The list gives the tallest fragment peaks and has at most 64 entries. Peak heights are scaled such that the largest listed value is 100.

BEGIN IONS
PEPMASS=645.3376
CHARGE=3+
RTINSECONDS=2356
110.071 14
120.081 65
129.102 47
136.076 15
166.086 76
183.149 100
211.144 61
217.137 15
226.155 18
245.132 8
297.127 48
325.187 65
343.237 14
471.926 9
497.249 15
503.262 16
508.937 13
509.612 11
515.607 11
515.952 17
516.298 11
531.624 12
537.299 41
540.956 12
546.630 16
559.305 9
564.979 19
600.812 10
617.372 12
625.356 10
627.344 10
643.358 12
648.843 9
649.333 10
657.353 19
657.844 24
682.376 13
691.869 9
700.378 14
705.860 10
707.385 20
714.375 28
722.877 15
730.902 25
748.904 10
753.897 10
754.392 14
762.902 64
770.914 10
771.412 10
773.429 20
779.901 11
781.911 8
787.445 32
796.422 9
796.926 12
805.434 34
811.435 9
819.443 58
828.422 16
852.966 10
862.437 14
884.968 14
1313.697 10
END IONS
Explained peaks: y1 (166.09), y2 (297.13), y14^2 (862.44), b2 (211.14), b3 (325.19), b13^2 (762.90), b14^2 (819.44), b15^2 (884.97), b13-H2O^2 (753.90), b13-NH3^2 (754.39), a2 (183.15), internal-IM-CO (217.14), internal-PK (226.16), internal-IM (245.13), imm F (120.08)
Top candidate: PLNPKANREKM[Oxidation]TQIMF
Chance of being right: 0.90
Mods: oxidation on M11
Monoisotopic mass: 1932.9914 Da
Precursor error: -0.2 ppm
Explained intensity: 46%
Cleavages seen: 5 of 15

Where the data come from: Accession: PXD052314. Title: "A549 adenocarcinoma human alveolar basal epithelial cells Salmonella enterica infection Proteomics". The study's record names Escherichia coli and Homo sapiens. Experimental condition: strain: A549; material: cells. Measurement was carried out with no protease digestion. The instrument in this experiment was Orbitrap Exploris 480; ions were fragmented by HCD.